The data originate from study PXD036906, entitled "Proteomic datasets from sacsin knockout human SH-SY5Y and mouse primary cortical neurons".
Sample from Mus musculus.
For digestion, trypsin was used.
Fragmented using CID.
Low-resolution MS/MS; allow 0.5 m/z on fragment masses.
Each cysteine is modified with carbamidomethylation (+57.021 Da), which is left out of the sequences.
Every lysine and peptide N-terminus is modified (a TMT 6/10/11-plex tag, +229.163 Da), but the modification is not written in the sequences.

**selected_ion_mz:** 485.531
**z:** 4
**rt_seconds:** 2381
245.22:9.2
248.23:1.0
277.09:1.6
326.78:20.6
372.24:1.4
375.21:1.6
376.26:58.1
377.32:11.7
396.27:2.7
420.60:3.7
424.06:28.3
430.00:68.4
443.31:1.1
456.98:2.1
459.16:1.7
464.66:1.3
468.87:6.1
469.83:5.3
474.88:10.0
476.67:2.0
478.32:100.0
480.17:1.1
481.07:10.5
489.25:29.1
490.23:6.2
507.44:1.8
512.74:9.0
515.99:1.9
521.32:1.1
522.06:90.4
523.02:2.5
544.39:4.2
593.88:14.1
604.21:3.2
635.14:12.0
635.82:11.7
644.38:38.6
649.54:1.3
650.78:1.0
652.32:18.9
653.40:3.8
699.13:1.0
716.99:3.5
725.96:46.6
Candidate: MGHPHGLQVTYLK
Chance of being right: 0.99
Mods: only the fixed ones
Monoisotopic mass: 1938.0915 Da
Matched intensity: 66%
Bond coverage: 4 of 12
Source protein: ArfGAP with dual PH domains 1 (Adap1, E9PY16)
Position in protein: 189-201
Protein's organism: Mus musculus
Identified fragments: {"y2++": 245.22, "b4++ or y3++": 326.78, "y1+": 376.26, "y1+ isotope": 377.32, "y9+++ or b10+++": 430.00, "precursor-H2O++++": 481.07, "y2+": 489.25, "y2+ isotope": 490.23, "b12+++": 522.06, "b8++": 544.39, "b9++": 593.88, "y9++ or b10++": 644.38, "y3+ or b4+": 652.32, "b11-H2O++": 716.99, "b11++": 725.96}